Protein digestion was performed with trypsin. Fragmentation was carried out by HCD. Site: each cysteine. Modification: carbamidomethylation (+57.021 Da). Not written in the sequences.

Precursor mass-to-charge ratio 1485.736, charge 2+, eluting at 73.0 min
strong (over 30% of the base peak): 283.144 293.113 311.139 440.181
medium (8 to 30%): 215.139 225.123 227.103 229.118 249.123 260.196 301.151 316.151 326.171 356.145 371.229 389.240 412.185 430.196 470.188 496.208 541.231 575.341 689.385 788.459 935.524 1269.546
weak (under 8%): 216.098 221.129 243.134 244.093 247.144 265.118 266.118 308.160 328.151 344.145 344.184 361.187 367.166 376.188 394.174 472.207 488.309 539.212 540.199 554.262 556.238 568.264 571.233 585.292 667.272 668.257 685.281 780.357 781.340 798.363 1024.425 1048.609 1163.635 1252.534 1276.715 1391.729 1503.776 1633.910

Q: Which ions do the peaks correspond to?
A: 260.20 y2 +IK | 389.24 y3 +E | 488.31 y4 +V | 575.34 y5 +S | 689.39 y6 +N | 788.46 y7 +V | 935.52 y8 +F | 1048.61 y9 +I | 1163.64 y10 +D | 1276.72 y11 +L | 1391.73 y12 +D | 311.14 b2 +FY | 440.18 b3 +E | 371.23 y3-18 | 283.14 a2 | 412.19 a3 | 215.14 internal IT | 216.10 internal SQ | 225.12 internal EI-18 | 227.10 internal PE | 229.12 internal DL | 243.13 internal EI | 244.09 internal EN | 247.14 internal FV | 265.12 internal YE-28 | 293.11 internal YE | 301.15 internal VNS | 316.15 internal SVE | 326.17 internal EIT-18 | 328.15 internal TPE | 344.15 internal DLD | 344.18 internal EIT | 356.15 internal PEE | 361.19 internal FVN | 376.19 internal DIF | 430.20 internal NSVE | 470.19 internal PEEN | 472.21 internal QDLD | 685.28 internal PEENSQ

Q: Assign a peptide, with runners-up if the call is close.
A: FYEITPEENSQLQDLDIFVNSVEIK 99%

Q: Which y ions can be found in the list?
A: y2, y3, y4, y5, y6, y7, y8, y9, y10, y11 and y12.

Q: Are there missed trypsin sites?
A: No missed sites.

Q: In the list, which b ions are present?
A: b2 and b3.

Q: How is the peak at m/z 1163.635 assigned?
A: The m/z 1163.635 peak is y10, meaning the last 10 residues (DIFVNSVEIK), charge 1+.